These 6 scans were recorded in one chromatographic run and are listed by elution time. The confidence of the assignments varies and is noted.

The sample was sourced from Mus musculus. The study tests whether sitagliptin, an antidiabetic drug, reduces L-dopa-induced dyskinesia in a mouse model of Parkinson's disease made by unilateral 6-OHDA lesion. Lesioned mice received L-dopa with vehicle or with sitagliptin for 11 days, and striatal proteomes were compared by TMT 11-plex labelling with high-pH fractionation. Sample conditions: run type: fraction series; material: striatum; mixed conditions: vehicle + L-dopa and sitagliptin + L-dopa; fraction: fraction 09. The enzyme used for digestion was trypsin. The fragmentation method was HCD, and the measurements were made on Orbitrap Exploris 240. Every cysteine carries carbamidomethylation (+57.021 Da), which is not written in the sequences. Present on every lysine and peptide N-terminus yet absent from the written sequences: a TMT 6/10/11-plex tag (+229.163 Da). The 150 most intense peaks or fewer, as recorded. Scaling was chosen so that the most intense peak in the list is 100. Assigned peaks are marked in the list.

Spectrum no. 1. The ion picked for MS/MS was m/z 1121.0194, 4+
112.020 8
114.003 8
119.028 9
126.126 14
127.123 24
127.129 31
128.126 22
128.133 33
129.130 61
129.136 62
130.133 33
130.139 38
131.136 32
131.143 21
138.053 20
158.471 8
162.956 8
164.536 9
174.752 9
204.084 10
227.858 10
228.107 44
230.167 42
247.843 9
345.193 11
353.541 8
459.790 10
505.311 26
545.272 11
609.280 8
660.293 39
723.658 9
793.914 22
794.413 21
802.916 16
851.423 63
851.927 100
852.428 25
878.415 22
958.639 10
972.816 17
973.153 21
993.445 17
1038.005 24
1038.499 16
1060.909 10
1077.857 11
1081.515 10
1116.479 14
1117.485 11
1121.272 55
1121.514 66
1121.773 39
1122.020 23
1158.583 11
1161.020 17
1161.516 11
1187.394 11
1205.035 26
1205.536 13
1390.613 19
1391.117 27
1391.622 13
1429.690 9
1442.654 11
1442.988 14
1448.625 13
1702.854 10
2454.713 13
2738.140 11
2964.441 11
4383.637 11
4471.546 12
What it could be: unknown

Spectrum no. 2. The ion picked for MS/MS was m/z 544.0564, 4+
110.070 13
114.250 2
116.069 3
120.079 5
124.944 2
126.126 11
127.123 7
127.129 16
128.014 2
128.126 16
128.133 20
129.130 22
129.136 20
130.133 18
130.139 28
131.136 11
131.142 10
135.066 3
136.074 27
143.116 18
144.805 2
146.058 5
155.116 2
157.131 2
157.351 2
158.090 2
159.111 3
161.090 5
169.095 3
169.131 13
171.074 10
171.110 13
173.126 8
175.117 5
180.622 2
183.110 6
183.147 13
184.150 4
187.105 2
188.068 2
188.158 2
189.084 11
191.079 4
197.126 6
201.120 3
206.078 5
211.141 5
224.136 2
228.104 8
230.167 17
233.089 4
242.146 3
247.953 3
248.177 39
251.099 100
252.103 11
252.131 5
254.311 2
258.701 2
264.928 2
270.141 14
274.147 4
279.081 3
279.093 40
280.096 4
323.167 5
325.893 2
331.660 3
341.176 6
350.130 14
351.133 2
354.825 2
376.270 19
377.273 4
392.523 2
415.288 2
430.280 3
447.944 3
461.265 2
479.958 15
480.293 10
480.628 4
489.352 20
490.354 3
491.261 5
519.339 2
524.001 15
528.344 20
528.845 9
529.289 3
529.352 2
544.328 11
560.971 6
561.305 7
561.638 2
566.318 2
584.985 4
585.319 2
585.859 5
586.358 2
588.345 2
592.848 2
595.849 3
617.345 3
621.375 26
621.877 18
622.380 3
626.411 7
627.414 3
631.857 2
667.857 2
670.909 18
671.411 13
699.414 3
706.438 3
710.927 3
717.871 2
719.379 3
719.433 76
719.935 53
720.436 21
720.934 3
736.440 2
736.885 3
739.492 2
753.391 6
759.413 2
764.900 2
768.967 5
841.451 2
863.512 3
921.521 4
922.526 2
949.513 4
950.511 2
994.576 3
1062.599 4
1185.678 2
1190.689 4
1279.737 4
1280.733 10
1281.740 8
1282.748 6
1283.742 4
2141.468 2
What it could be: not identified

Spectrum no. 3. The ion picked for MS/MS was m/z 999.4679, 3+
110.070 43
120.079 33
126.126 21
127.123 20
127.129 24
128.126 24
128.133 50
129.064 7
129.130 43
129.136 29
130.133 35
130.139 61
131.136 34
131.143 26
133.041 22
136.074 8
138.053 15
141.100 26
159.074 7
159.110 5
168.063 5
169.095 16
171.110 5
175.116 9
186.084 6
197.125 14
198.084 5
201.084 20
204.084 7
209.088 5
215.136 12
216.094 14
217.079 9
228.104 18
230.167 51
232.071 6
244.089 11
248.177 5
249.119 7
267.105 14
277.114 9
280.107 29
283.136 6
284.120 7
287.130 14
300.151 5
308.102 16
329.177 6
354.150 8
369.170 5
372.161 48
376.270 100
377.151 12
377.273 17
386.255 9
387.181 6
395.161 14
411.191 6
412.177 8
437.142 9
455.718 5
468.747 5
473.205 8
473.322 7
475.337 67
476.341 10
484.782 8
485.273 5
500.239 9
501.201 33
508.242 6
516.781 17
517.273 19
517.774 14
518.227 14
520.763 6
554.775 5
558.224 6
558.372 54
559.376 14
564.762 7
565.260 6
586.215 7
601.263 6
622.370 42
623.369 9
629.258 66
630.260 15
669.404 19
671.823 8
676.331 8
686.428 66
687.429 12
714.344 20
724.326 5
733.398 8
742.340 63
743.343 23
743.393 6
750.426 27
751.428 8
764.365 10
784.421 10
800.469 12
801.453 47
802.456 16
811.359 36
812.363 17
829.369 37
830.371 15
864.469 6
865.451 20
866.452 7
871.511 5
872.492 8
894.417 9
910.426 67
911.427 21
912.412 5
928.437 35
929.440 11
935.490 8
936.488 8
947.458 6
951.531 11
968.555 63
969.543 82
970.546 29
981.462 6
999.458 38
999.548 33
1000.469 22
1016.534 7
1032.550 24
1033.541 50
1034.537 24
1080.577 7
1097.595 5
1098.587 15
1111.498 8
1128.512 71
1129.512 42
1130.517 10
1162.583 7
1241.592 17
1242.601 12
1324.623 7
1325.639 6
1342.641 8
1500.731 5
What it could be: unidentified

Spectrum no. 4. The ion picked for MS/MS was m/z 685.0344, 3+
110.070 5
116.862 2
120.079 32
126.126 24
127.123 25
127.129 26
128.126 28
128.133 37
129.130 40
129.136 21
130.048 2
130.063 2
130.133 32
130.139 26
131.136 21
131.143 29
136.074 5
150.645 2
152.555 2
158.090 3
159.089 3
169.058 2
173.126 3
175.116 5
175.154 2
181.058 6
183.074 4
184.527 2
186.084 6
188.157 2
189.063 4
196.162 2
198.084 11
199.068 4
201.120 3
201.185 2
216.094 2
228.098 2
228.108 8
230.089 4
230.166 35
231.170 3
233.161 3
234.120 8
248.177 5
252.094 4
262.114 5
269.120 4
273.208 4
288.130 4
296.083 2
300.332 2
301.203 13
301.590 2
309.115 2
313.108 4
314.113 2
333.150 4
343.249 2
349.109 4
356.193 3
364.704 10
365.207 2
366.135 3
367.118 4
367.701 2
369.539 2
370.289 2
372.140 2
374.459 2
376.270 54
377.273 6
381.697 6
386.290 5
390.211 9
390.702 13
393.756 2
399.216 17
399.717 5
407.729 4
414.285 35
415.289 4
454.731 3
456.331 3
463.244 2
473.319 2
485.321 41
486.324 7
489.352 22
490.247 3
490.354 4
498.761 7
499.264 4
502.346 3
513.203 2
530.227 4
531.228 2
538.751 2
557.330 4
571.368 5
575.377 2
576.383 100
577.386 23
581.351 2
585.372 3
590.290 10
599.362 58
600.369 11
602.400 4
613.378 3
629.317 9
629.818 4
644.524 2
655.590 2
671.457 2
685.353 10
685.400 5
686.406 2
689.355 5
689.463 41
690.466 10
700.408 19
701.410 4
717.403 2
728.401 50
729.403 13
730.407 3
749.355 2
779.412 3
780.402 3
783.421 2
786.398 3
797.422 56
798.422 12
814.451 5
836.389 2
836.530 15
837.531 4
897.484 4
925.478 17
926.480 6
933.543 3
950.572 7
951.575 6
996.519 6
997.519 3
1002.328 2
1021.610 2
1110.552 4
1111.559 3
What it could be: no confident match

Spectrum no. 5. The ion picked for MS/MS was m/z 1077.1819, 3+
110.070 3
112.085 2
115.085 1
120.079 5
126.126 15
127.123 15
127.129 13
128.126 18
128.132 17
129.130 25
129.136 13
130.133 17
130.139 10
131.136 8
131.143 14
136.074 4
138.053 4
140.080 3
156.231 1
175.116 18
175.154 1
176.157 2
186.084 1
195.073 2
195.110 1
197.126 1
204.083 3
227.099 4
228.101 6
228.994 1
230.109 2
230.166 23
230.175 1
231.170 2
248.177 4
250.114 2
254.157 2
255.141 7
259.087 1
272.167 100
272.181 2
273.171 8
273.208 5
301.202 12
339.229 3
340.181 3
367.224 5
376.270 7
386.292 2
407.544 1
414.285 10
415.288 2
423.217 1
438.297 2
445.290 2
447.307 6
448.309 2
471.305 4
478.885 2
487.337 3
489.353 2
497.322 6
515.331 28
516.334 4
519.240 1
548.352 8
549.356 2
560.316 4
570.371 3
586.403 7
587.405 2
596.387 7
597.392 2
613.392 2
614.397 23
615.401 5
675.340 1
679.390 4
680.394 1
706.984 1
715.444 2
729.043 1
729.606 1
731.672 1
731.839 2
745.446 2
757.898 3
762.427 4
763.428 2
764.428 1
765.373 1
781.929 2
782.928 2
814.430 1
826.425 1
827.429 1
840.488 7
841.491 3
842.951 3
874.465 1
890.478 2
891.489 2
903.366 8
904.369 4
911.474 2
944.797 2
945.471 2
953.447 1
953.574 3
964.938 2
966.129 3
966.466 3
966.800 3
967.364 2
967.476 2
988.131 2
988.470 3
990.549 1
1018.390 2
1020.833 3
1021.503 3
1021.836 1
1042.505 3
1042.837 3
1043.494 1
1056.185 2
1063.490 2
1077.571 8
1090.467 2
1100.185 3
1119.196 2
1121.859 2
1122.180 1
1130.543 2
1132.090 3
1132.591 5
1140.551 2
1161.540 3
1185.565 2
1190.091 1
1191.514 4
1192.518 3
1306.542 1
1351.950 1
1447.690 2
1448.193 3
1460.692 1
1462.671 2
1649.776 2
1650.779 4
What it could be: no confident match

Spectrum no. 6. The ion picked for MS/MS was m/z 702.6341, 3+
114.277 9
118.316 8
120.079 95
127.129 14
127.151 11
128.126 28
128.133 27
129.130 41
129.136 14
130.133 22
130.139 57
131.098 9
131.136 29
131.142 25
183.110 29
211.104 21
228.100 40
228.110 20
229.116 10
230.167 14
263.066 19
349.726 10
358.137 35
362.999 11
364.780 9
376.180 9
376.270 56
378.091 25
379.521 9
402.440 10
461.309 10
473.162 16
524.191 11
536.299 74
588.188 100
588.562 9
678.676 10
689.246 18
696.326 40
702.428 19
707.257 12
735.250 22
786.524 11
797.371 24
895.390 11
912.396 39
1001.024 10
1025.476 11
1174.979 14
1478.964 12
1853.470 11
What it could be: no peptide assigned